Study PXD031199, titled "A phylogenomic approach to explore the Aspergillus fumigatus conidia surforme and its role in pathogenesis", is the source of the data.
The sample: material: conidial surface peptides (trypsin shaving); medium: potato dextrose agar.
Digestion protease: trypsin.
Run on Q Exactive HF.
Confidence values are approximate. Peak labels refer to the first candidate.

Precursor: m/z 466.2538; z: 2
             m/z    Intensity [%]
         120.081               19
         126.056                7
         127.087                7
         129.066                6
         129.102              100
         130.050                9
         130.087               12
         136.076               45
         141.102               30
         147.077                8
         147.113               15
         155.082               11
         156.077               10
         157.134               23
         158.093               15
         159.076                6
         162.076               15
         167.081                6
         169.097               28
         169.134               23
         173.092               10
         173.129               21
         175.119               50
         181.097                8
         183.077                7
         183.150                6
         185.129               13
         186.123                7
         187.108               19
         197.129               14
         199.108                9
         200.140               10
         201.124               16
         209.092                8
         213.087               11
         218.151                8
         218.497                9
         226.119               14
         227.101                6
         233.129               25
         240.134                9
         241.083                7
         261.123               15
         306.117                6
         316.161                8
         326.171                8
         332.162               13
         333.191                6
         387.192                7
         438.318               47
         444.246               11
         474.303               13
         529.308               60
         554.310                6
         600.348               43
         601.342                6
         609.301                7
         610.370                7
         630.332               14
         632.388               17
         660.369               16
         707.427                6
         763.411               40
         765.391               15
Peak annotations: y1 at 175.12 | y3 at 333.19 | y5 at 529.31 | y6 at 600.35 | y7 at 763.41 | b2 at 169.10 | b3 at 332.16 | y1-NH3 at 158.09 | y3-NH3 at 316.16 | a2 at 141.10 | immonium Y at 136.08
Rank 1: APYAPVSAR
Estimated probability: 0.98
Runners-up: none in contention
Calculated monoisotopic mass: 930.4923 Da; Mass error: +0.8 ppm; Share of listed intensity explained: 32%; Observed mass: 930.493 Da; Cleavage: one end was not made by the enzyme